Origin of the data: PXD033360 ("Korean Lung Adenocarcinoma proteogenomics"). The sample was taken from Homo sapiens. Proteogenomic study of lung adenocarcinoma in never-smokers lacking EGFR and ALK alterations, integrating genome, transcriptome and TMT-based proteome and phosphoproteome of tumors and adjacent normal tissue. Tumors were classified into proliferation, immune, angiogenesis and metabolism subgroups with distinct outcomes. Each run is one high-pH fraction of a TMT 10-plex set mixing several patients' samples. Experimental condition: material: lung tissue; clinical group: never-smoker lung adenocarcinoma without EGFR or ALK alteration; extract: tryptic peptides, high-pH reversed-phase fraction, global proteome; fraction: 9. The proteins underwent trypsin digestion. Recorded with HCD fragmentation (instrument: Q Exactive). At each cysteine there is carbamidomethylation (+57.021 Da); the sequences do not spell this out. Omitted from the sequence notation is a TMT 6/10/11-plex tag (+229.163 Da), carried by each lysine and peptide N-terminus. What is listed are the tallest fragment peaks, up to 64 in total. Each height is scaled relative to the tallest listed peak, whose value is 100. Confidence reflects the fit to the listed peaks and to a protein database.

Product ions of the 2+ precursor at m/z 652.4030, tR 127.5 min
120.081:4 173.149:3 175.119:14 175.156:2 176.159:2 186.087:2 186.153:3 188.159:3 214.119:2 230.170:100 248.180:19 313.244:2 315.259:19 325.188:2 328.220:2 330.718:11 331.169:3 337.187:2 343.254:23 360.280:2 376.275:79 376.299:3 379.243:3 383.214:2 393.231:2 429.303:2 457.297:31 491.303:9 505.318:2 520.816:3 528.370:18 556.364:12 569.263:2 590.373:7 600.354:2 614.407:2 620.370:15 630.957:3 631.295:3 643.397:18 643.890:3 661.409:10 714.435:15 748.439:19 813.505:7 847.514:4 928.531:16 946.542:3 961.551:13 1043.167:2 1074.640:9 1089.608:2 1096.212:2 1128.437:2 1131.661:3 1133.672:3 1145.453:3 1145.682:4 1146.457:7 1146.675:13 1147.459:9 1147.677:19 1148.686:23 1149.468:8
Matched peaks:
376.275,y1
491.303,y2
590.373,y3
661.409,y4
748.439,y5
847.514,y6
961.551,y7
343.254,b1
457.297,b2
556.364,b3
643.397,b4
714.435,b5
813.505,b6
928.531,b7
315.259,a1
429.303,a2
528.370,a3
643.890,parent-NH3^2
214.119,internal NV
230.170,intact tag
Candidate: LNVSAVDK
Certainty: high, 99%
Not ruled out: none
PTMs: only the fixed ones
Calculated monoisotopic mass: 1302.7913 Da
Share of listed intensity explained: 64%
Bonds covered: 7 of 7
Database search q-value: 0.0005
Source protein: Heat shock cognate 71 kDa protein (HSPA8, P11142)
Position in protein: 486-493
Organism: Homo sapiens
Precursor neutral mass: 1302.791 Da